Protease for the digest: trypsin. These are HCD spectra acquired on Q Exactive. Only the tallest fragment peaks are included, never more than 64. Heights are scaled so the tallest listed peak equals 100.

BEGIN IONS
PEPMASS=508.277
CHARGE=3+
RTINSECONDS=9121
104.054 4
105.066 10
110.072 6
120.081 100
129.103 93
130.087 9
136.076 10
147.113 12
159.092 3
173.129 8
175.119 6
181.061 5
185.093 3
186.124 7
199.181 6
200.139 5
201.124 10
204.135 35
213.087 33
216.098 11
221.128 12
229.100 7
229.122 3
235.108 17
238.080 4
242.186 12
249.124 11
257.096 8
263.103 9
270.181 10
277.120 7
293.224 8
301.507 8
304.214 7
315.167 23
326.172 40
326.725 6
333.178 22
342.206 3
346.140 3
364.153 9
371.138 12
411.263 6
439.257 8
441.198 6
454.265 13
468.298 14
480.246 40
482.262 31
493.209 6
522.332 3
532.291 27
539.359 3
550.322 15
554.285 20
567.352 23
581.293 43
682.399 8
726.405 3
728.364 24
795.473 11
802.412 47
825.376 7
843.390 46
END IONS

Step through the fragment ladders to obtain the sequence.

Converting the precursor at m/z 508.277 (3+) to neutral mass gives 1521.809 Da.

y series, reading in from the C-terminus, initial value water plus a proton (19.018):
y1 147.113: +128.095 = K
y2 204.135: +57.022 = G
y3 333.178: +129.043 = E
y4 480.246: +147.068 = F
y5 581.293: +101.047 = T
y6 728.364: +147.071 = F
y7 843.390: +115.026 = D
From the final y ion to the whole peptide (MH+): 679.43 = unidentified residues

b series read N-terminus first; origin at a proton (1.007):
b2 242.186: +241.179 = possibly K + L/I (order not shown)
b4 454.265: +212.079 = possibly D + P (order not shown)
b5 567.352: +113.087 = L/I

Across the two ladders, b 567.352 to the complement of y 843.390: 113.08 = L/I

So far the sequence reads (241.179 Da)(212.079 Da)LLDFTFEGK, with masses in place of the unread parts. L stands for leucine or isoleucine, which have the same mass.

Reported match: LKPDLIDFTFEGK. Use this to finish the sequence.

LK weighs 241.179, for the gap of 241.179.
PD weighs 212.080, for the gap of 212.079.
The whole peptide comes to 1521.808 Da, against 1521.809 measured.

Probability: 0.90
Alternatives: LKPDLLDFTFEGK (0.10)
Fragment annotation for the first candidate:
ion	m/z
y1	147.11
y2	204.14
y3	333.18
y4	480.25
y5	581.29
y6	728.36
y7	843.39
b2	242.19
b4	454.27
b5	567.35
y1-H2O	129.10
y1-NH3	130.09
y2-H2O	186.12
y3-H2O	315.17
y7-H2O	825.38
b5-NH3	550.32
a5	539.36
PD-CO internal	185.09
PD internal	213.09
FT-CO internal	221.13
DF-CO internal	235.11
FT internal	249.12
DF internal	263.10
FE internal	277.12
PDL internal	326.17
DFT-H2O internal	346.14
DFT internal	364.15
PDLI internal	439.26
PDLID internal	554.29
imm F	120.08